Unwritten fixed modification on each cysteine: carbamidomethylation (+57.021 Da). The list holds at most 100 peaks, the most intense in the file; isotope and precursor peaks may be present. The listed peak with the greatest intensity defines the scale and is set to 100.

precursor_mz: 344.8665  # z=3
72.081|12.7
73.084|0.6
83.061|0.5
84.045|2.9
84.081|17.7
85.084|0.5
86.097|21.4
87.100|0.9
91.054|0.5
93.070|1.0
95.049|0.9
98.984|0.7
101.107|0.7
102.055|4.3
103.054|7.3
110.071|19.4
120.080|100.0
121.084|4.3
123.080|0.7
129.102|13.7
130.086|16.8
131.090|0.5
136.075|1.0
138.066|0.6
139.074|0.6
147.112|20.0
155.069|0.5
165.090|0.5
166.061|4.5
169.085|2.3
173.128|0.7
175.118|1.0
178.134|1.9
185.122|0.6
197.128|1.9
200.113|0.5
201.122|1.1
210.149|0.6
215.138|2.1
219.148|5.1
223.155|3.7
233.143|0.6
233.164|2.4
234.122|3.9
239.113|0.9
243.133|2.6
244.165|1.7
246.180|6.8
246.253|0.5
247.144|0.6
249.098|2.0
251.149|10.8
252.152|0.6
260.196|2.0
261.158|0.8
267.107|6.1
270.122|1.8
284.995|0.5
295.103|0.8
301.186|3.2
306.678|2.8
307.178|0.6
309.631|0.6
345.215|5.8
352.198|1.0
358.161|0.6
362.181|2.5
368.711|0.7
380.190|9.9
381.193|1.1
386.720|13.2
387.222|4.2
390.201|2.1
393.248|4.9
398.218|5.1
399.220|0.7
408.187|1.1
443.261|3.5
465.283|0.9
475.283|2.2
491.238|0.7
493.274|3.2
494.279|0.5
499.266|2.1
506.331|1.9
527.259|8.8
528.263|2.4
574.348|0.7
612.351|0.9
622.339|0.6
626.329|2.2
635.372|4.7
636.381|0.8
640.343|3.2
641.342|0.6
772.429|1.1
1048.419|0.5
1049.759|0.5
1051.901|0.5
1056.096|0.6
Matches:
1. FLHEIFVK - 0.99
Modified residues: none
Elemental formula: C52H77N11O11
Bonds covered: 7 of 7
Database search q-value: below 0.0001
Neutral mass: 1031.578 Da
Order taken from the database: none
Peak identities: 72.081: Imm-V, 73.084: Imm-V M+1, 84.045: Imm-E-H2O, 84.081: Imm-K-NH3, 85.084: Imm-K-NH3 M+1, 86.097: Imm-L/I, 87.100: Imm-L/I M+1, 101.107: Imm-K, 102.055: Imm-E, 110.071: Imm-H, 120.080: Imm-F, 121.084: Imm-F M+1, 129.102: y(1)-H2O+, 130.086: y(1)-NH3+, 131.090: y(1)-NH3+ M+1, 147.112: y(1)+, 197.128: y(3)++, 215.138: int(EI-CO), 219.148: int(FV-CO), 223.155: int(LH-CO), 233.164: a(2)+, 239.113: int(HE-CO), 243.133: int(EI), 246.180: y(2)+, 247.144: int(FV), 249.098: int(HE-H2O), 251.149: int(LH), 252.152: int(LH) M+1, 261.158: b(2)+, 267.107: int(HE), 362.181: int(LHE-H2O), 380.190: int(LHE), 381.193: int(LHE) M+1, 386.720: y(6)++, 387.222: y(6)++ M+1, 390.201: int(EIF), 393.248: y(3)+, 398.218: b(3)+, 399.220: b(3)+ M+1, 443.261: y(7)++, 493.274: int(LHEI), 494.279: int(LHEI) M+1, 499.266: a(4)+, 506.331: y(4)+, 527.259: b(4)+, 528.263: b(4)+ M+1, 612.351: a(5)+, 635.372: y(5)+, 636.381: y(5)+ M+1, 640.343: b(5)+, 641.342: b(5)+ M+1, 772.429: y(6)+

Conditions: The sample was prepared from Mytilus edulis. The study tests how isolated mitochondria of the blue mussel respond to acute hypoxia-reoxygenation stress (10 min anoxia then 15 min reoxygenation) compared with normoxic controls. Enriched mitochondrial phosphoproteins were analysed by label-free LC-MS/MS in five biological replicates per condition. Sample conditions: material: digestive gland mitochondria; extract: phosphoprotein enrichment; treatment: normoxic control. Digestion of the proteins employed trypsin. For these measurements the instrument was Q Exactive.